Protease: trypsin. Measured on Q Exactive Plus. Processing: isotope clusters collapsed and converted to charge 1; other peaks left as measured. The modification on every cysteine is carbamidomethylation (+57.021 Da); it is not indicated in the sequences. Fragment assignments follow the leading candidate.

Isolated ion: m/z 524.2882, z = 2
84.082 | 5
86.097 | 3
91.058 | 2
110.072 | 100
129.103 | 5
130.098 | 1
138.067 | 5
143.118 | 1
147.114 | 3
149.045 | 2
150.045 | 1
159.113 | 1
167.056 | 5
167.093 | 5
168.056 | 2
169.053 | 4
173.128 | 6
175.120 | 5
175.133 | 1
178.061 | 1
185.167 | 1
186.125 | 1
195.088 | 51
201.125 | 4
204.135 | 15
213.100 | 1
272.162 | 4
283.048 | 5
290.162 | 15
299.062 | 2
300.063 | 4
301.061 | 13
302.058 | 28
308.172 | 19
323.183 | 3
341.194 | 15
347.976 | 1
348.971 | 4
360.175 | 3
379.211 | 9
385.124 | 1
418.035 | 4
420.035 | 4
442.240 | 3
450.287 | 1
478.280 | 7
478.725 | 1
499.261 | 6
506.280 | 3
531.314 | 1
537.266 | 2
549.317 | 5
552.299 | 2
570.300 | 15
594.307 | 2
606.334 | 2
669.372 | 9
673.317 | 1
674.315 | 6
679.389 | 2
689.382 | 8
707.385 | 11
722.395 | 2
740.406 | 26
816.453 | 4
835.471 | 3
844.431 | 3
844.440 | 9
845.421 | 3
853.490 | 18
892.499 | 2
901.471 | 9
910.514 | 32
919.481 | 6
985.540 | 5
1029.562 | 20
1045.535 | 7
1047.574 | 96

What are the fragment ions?
y1 +K 147.114, y2 +G 204.135, y3 +H 341.194, y4 +T 442.240, y5 +G 499.261, y6 +A 570.300, y7 +V 669.372, y8 +A 740.406, y9 +I 853.490, y10 +G 910.514, b2 +HG 195.088, b3 +I 308.172, b4 +A 379.211, b5 +V 478.280, b6 +A 549.317, b7 +G 606.334, b8 +T 707.385, b9 +H 844.440, b10 +G 901.471, y1-H2O 129.103, y2-H2O 186.125, y3-H2O 323.183, y8-H2O 722.395, y9-H2O 835.471, y10-H2O 892.499, b3-H2O 290.162, b8-H2O 689.382, a2 167.093, a5 450.287, a8 679.389, a9 816.453, p 1047.574, K-NH3 immonium 84.082, L/I immonium 86.097, H immonium 110.072

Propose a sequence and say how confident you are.
HGIAVAGTHGK, secure

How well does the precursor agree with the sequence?
With a calculated m/z of 524.2883, the error comes to -0.3 ppm.

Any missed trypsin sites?
None present.

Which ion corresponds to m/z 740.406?
m/z 740.406 is assigned as y8, that is, the last 8 residues (AVAGTHGK), charge 1+.